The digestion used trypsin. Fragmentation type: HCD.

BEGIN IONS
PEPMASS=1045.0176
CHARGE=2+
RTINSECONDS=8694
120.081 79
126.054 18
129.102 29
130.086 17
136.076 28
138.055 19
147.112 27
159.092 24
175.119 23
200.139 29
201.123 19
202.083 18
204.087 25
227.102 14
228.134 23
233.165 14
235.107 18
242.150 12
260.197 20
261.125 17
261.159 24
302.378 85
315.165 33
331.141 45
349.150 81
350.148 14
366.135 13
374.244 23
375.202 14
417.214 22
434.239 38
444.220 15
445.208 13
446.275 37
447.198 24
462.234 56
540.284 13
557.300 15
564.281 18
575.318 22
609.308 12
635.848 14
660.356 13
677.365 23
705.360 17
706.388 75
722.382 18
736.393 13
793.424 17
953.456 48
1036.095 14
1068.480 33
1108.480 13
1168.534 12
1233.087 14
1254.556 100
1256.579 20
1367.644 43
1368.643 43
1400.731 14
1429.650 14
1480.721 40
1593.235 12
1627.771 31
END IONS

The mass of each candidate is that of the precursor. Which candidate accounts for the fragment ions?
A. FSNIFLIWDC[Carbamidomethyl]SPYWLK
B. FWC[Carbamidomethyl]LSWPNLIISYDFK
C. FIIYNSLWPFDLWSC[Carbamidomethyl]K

FSNIFLIWDC[Carbamidomethyl]SPYWLK (A). How many b and y ions does each candidate match? 14 for A, 1 for B and 3 for C.

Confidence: very strong
Peak identities: immonium F (120.081) | y1-H2O (129.102) | y1-NH3 (130.086) | immonium Y (136.076) | y1 (147.112) | immonium W (159.092) | NI-CO internal (200.139) | SN internal (202.083) | NI internal (228.134) | IF-CO internal (233.165) | b2 (235.107) | y2 (260.197) | PY internal (261.125) | IF internal (261.159) | SNI internal (315.165) | b3-H2O (331.141) | b3 (349.150) | YW internal (350.148) | IFL internal (374.244) | NIF internal (375.202) | a4 (434.239) | b4-H2O (444.220) | b4-NH3 (445.208) | y3 (446.275) | PYW internal (447.198) | b4 (462.234) | b5 (609.308) | b6-NH3 (705.360) | y5 (706.388) | b6 (722.382) | y6 (793.424) | y7 (953.456) | y8 (1068.480) | y9 (1254.556) | y10 (1367.644) | y10 M+1 (1368.643)